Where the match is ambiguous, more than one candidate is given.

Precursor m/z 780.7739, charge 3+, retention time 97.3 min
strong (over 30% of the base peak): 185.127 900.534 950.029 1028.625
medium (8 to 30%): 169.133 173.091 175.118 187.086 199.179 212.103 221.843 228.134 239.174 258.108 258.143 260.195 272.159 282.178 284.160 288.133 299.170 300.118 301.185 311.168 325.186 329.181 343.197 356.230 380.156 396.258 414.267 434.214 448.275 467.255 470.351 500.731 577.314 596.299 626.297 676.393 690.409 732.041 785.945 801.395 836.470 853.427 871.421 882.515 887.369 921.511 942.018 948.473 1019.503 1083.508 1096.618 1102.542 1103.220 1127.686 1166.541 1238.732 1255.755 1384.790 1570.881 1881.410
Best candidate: LATGVGGLTWEQVKPLIESTLK
Posterior probability: 99%
Theoretical neutral mass: 2339.3100 Da
Matched intensity: 57%
Protein's organism: Nitrospira moscoviensis
Neutral mass: 2339.300 Da
Stretches of unproven order: L1-A2, T3-G4, G7-L8, P15-L16, S19-T20, L21-K22
Peak identities:
internal AT	173.09
b2+	185.13
internal QV	228.13
internal EQ	258.11
internal TGV	258.14
y2+	260.20
internal GLT	272.16
internal TW	288.13
b4-H2O+	325.19
internal ATGV	329.18
b4+	343.20
internal QVK	356.23
y4+	448.28
y5+	577.31
y6+	690.41
y13++	785.95
y14++	836.47
b17++	882.52
y8+	900.53
y16++	921.51
y17++	950.03
y9+	1028.63
y10+	1127.69
y11-NH3+	1238.73
y11+	1255.76
y12+	1384.79
y13+	1570.88

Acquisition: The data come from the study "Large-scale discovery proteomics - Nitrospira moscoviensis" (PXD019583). The origin of the sample is Nitrospira moscoviensis. Conditions of this sample: run type: fraction series; strain: M-1; genome: NZ_CP011801.1; material: cells; medium: NOB mineral salts medium with nitrite; setting: membrane bioreactor, steady state; extract: soluble protein fraction, high pH reversed-phase fractionated; fraction: high pH fraction 8. Peptides were produced with trypsin as the protease. The measurements were made on Q Exactive.